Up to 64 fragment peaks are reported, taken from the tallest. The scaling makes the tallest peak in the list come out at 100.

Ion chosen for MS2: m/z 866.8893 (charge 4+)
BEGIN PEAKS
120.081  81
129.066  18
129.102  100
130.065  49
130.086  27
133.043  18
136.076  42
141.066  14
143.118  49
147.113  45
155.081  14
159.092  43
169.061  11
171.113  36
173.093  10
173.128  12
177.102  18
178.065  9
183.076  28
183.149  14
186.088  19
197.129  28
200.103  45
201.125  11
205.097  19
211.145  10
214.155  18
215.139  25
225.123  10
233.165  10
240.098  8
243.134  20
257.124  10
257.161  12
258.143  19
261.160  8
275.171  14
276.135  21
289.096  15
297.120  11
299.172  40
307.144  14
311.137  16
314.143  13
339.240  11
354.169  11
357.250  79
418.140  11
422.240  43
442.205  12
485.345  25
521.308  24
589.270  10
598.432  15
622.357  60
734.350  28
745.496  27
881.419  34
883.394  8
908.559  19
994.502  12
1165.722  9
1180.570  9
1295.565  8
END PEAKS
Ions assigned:
  147.113 y1
  307.144 y2
  734.350 y6
  881.419 y7
  994.502 y8
  205.097 b2
  129.102 y1-H2O
  130.086 y1-NH3
  177.102 a2
  186.088 int. AGG
  120.081 immonium F
  133.043 immonium C(cam)
  136.076 immonium Y
Best match: GFVPAGESSSEAGGENYKDADEC(+57.02)LLFGQEIC(+57.02)K (low, 60%)
Precursor neutral mass: 3463.528 Da

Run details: Organism of origin: Homo sapiens. Conditioned media (48 h supplement-free culture or L-PRF), 3 kDa ultrafiltration, BCA assay, 10 µg protein trypsin digested; 0.5 µg peptides on Ultimate 3000 nano-LC with Orbitrap Exploris 480, label-free quantitation. Sample conditions: material: L-PRF conditioned medium; extract: conditioned medium, 3 kDa ultrafiltration. The proteins underwent trypsin digestion. Precursors were fragmented using HCD.